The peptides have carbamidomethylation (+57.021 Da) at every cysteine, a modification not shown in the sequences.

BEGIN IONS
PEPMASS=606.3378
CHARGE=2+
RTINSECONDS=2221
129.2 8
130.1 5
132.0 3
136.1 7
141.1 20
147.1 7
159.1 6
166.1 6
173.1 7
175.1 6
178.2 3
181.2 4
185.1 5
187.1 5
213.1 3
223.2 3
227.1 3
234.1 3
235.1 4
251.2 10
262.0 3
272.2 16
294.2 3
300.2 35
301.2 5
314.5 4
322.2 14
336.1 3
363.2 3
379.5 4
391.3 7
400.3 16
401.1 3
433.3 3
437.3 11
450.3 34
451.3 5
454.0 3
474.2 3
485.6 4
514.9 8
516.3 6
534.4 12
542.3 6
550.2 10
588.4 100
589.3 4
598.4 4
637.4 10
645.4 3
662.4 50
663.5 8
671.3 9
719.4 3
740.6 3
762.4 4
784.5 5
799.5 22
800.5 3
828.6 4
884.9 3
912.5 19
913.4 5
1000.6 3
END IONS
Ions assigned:
129.2	y1-H2O
147.1	y1
159.1	Imm-W
272.2	a2
300.2	b2
400.3	y6++
433.3	y3-NH3
450.3	y3
451.3	y3 13C
550.2	b4 or y8++
645.4	y5-NH3
662.4	y5
663.5	y5 13C
762.4	b6
799.5	y6
800.5	y6 13C
912.5	y7
913.4	y7 13C
Proposed peptide: IWIHPDFRK
Confidence: firm, 99%
Not ruled out: none close
PTMs: none | Calculated mass: 1210.6611 Da | Intensity explained: 42% | Bonds covered: 5 of 8 | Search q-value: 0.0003 | Observed mass: 1210.661 Da

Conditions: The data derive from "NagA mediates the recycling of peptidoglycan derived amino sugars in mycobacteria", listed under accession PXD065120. Origin (species): Mycolicibacterium smegmatis. The sample: material: whole cells; medium: Middlebrook 7H9; time: mid-exponential phase (OD600 0.8); genotype: wild type. Peptides were produced with trypsin as the protease. Data acquired on Orbitrap Fusion. Fragment tolerance: 0.5 m/z.